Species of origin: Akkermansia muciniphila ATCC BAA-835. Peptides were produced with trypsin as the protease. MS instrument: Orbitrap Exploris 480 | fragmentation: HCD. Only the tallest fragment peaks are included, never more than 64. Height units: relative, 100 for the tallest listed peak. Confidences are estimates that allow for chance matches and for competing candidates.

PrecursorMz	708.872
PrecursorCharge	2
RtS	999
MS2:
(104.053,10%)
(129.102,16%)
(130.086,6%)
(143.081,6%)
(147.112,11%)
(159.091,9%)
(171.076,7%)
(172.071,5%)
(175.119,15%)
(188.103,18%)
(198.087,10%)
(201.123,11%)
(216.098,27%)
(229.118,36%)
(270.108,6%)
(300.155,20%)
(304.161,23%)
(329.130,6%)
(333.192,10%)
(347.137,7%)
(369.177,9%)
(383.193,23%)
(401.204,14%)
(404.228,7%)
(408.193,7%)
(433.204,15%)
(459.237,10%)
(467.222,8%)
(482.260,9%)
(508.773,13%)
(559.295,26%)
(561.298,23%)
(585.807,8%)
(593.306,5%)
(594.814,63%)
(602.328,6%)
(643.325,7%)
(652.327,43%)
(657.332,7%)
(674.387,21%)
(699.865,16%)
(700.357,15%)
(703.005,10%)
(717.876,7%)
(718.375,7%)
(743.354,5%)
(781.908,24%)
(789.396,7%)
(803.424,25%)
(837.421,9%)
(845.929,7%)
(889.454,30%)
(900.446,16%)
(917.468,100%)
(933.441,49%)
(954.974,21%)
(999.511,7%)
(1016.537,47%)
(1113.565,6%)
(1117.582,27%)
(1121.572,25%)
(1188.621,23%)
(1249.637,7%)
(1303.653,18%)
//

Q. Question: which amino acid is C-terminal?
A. Residue: arginine (R).

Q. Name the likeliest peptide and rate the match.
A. IDATVNELKEER [99%]

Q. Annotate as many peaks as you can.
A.
- 175.119: y1
- 304.161: y2
- 433.204: y3
- 561.298: y4
- 674.387: y5
- 803.424: y6
- 917.468: y7
- 459.237: y7²⁺
- 1016.537: y8
- 508.773: y8²⁺
- 1117.582: y9
- 559.295: y9²⁺
- 1188.621: y10
- 594.814: y10²⁺
- 1303.653: y11
- 652.327: y11²⁺
- 229.118: b2
- 300.155: b3
- 401.204: b4
- 743.354: b7
- 900.446: y7-NH3
- 999.511: y8-NH3
- 585.807: y10-H2O²⁺
- 643.325: y11-H2O²⁺
- 383.193: b4-H2O
- 482.260: b5-H2O
- 201.123: a2
- 699.865: precursor-H2O²⁺
- 700.357: precursor-NH3²⁺
Probable second peptide in the scan: NTMSQGAGKQPSDRYVAWK, 3+, precursor 708.68. Ions: y1 147.112, b2 216.098, y2 333.192, b3 347.137, y3 404.228, y9 1121.572, y10 1249.637